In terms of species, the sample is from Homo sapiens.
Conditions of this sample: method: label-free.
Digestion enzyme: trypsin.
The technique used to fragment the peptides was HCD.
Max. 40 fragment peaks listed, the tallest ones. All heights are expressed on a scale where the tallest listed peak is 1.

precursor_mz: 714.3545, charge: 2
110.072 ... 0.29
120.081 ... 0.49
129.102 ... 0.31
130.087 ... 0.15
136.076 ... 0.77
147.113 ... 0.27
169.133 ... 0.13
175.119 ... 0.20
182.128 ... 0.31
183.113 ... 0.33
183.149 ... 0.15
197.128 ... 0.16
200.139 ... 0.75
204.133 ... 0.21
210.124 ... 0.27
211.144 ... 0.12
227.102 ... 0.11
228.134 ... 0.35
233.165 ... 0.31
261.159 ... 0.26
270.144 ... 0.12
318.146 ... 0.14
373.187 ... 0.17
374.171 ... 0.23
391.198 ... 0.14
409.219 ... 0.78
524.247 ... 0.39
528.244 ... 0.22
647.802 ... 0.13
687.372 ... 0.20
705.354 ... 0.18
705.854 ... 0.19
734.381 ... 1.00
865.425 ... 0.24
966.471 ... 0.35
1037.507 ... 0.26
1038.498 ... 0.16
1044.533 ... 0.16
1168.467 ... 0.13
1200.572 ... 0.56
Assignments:
ion	m/z
y6	734.381
y3	409.219
immonium Y	136.076
a2	200.139
y10	1200.572
immonium F	120.081
y4	524.247
b2	228.134
y8	966.471
b2-18	210.124
y9	1037.507
y7	865.425
b3-17	374.171
y1	175.119
precursor-18^2 13C	705.854
precursor-18^2	705.354
b3-18	373.187
int. PI-28	183.149
b3	391.198
int. PI	211.144
Candidate sequences: {"QVYATMPIN[+0.9840]SFR": "99%"}
Mods: deamidation on N9
Chemical formula: C64H98N16O19S
Monoisotopic mass: 1426.6915 Da
Precursor mass error: +2.1 ppm
Share of listed intensity explained: 65%
Cleavages seen: 8 of 11